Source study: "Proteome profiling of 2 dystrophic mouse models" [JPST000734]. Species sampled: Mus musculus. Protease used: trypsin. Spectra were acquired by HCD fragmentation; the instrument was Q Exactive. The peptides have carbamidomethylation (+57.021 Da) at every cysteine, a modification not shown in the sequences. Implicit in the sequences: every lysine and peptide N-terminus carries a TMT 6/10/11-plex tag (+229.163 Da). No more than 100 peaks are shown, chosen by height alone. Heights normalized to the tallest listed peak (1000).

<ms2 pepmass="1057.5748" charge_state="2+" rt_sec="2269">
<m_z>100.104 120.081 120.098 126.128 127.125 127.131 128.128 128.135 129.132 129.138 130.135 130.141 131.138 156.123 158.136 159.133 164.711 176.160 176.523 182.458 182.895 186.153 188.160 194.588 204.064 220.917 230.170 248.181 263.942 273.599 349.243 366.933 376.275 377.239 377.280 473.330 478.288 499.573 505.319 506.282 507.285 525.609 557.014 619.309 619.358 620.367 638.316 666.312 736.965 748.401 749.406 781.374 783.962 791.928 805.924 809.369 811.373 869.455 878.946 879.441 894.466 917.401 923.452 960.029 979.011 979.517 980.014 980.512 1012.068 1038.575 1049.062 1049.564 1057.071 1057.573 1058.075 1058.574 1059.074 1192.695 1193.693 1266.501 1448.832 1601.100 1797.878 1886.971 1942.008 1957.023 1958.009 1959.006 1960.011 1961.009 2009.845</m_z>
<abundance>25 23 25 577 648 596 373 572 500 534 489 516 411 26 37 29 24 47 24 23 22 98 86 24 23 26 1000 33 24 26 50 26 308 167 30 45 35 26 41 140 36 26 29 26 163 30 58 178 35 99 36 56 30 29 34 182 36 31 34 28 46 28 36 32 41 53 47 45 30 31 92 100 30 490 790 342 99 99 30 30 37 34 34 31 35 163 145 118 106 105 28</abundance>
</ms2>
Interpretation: FECE(me)ISKENEK
Conf.: very likely
Competing matches: none
Chemical formula: C84[13C]12H155N18[15N]3O29S | Mass error: +0.8 ppm | Cleavages seen: 9 of 10 | Organism: Mus musculus | Neutral mass: 2113.135 Da | Stretches of unproven order: S6-K7
Marked peaks: 120.081 is immonium F | 126.128 is tag reporter | 127.125 is tag reporter | 127.131 is tag reporter | 128.128 is tag reporter | 128.135 is tag reporter | 129.132 is tag reporter | 129.138 is tag reporter | 130.135 is tag reporter | 130.141 is tag reporter | 131.138 is tag reporter | 230.170 is tag ion | 349.243 is a1 | 376.275 is y1 | 377.239 is b1 | 377.280 is y1 13C | 478.288 is a2 | 505.319 is y2 | 506.282 is b2 | 507.285 is b2 13C | 619.358 is y3 | 638.316 is a3 | 666.312 is b3 | 748.401 is y4 | 749.406 is y4 13C | 781.374 is a4 | 809.369 is b4 | 869.455 is y10^2 | 1049.062 is p-NH3^2 | 1049.564 is p-NH3^2 13C | 1057.573 is p^2 | 1058.075 is p^2 13C | 1058.574 is p^2 13C2 | 1059.074 is p^2 13C3 | 1192.695 is y6 | 1193.693 is y6 13C | 1448.832 is y8